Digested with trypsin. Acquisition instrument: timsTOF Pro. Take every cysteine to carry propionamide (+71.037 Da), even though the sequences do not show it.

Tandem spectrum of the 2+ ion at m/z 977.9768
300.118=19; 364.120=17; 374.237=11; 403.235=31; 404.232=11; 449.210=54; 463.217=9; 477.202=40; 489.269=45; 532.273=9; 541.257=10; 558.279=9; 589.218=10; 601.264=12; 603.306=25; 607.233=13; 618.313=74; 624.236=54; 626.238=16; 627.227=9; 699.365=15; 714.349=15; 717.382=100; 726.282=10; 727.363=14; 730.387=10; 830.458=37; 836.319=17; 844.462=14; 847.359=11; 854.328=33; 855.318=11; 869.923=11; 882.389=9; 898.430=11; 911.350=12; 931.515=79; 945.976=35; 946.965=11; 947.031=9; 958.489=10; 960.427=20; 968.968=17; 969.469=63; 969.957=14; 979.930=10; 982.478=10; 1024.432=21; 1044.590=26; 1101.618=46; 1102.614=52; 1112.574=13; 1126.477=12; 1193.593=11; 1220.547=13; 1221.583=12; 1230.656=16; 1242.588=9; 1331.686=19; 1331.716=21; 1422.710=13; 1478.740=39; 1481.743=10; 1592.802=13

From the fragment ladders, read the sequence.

The precursor m/z of 977.9768 at charge 2+ translates to a neutral mass of 1953.939 Da.

Take water plus a proton (19.018) as the start and read the y series from the C-terminus:
y? 374.237: +355.219 = unidentified residues
y? 489.269: +115.032 = D
y? 618.313: +129.044 = E
y? 717.382: +99.069 = V
y? 830.458: +113.076 = L/I
y? 931.515: +101.057 = T
y? 1044.590: +113.075 = L/I
y? 1101.618: +57.028 = G
y? 1230.656: +129.038 = E
y? 1331.716: +101.060 = T
y? 1478.740: +147.024 = M(+15.99)
From the final y ion to the whole peptide (MH+): 476.21 = unidentified residues

Here is the b series, read from the N-terminus and starting from a proton (1.007):
b? 364.120: +363.113 = unidentified residues
b? 477.202: +113.082 = L/I
b? 624.236: +147.034 = M(+15.99)
b? 854.328: +230.092 = maybe E + T, or M + V; order not shown
b? 911.350: +57.022 = G
b? 1024.432: +113.082 = L/I

Partial sequence: [363.113]LM[+15.9949]TEGLTLVED[355.219]. Read L as L or I.

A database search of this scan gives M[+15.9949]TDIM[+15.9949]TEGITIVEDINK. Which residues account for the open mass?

M[+15.9949]TD weighs 363.110, for the gap of 363.113.
INK weighs 355.222, for the gap of 355.219.
Calculated mass 1953.927 Da; observed 1953.939 Da.

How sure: very high, 99%
Ions assigned: 374.237 = y3+ | 489.269 = y4+ | 618.313 = y5+ | 717.382 = y6+ | 830.458 = y7+ | 931.515 = y8+ | 1044.590 = y9+ | 1101.618 = y10+ | 1230.656 = y11+ | 1331.716 = y12+ | 1478.740 = y13+ | 364.120 = b3+ | 477.202 = b4+ | 624.236 = b5+ | 854.328 = b7+ | 911.350 = b8+ | 1024.432 = b9+ | 699.365 = y6-H2O+ | 300.118 = b3-CH4SO+ | 836.319 = b7-H2O+ | 1220.547 = b11-H2O+ | 449.210 = a4+ | 945.976 = p-CH4SO++ | 968.968 = p-H2O++ | 969.469 = p-NH3++ | 1102.614 = y10+ 13C